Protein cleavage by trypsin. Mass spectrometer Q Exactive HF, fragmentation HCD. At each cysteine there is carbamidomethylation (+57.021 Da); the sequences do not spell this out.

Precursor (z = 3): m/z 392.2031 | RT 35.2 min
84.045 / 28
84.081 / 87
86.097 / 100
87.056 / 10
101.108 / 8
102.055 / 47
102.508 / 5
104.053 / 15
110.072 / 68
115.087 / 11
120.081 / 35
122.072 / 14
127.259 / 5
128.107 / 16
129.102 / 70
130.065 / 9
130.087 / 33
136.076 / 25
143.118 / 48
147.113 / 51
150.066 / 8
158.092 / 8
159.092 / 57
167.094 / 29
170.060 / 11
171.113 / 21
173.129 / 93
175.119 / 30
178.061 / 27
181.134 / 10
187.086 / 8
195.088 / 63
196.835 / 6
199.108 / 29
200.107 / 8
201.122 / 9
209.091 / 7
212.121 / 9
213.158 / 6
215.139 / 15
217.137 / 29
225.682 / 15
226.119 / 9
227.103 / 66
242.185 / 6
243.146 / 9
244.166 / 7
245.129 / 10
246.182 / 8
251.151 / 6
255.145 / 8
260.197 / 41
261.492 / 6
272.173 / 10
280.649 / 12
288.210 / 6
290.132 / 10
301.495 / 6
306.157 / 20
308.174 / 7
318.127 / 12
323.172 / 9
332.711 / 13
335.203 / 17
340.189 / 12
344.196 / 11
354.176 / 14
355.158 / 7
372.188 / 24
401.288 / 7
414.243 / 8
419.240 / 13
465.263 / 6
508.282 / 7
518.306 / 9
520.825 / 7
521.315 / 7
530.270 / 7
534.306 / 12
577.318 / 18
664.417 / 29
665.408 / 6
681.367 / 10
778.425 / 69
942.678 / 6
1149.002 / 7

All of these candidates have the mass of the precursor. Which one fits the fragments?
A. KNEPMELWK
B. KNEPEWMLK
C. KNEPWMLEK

KNEPEWMLK, option B.

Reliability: almost certain, 99%
Annotation:
ion	m/z
y1	147.113
y2	260.197
y4	577.318
b2	243.146
b3	372.188
y1-H2O	129.102
y1-NH3	130.087
y2-H2O	242.185
y4-NH3 2+	280.649
b2-NH3	226.119
b3-H2O	354.176
b3-NH3	355.158
a1	101.108
a3	344.196
immonium E-H2O	84.045
immonium K-NH3	84.081
immonium L/I	86.097
immonium N	87.056
immonium E	102.055
immonium M	104.053
immonium W	159.092